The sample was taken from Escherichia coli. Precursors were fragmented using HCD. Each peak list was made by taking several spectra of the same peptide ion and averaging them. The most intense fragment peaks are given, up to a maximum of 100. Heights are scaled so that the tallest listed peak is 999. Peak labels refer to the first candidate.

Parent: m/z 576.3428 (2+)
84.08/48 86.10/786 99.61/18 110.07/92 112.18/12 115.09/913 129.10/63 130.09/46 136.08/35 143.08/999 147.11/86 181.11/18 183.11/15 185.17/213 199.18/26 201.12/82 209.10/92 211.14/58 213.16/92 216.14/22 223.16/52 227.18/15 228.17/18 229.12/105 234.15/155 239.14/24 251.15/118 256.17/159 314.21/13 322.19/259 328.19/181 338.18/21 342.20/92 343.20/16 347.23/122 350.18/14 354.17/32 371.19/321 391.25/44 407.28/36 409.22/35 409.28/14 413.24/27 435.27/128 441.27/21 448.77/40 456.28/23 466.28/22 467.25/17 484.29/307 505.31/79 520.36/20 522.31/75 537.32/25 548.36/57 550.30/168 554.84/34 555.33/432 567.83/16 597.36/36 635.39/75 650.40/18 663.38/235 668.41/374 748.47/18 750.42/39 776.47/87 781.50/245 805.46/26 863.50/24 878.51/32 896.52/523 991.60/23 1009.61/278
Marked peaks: y1 147.11; y2 234.15; y3 347.23; y5 555.33; y7 781.50; y7 2+ 391.25; y8 896.52; y8 2+ 448.77; y9 1009.61; y9 2+ 505.31; b1 143.08; b2 256.17; b3 371.19; b5 597.36; b7 805.46; y1-H2O 129.10; y1-NH3 130.09; y2-H2O 216.14; y4-H2O 466.28; y5-H2O 537.32; y8-H2O 878.51; y9-H2O 991.60; a1 115.09; a2 228.17; a3 343.20; precursor-NH3 2+ 567.83; internal AH-CO 181.11; internal IS-H2O 183.11; internal LI-CO 199.18; internal IS 201.12; internal AH 209.10; internal HI-CO 223.16; internal LI 227.18; internal LD 229.12; internal HI 251.15; internal IAH 322.19; internal HIS 338.18; internal LDL 342.20; internal AHIS 409.22; internal DLIA 413.24; internal LIAH 435.27; immonium K-NH3 84.08; immonium L/I 86.10; immonium H 110.07
Putative peptide: [Carbamyl]-VLDLIAHISK
Probability: 99%
Modifications: carbamylation on the N-terminus | Molecular formula: C52H90N14O15 | Calculated mass: 1150.6710 Da | Share of listed intensity explained: 74% | Bonds covered: 7 of 9 | Protein match: Glyceraldehyde-3-phosphate dehydrogenase A (gapA, P0A9B2) | Location: 322-331 | Taxon: Escherichia coli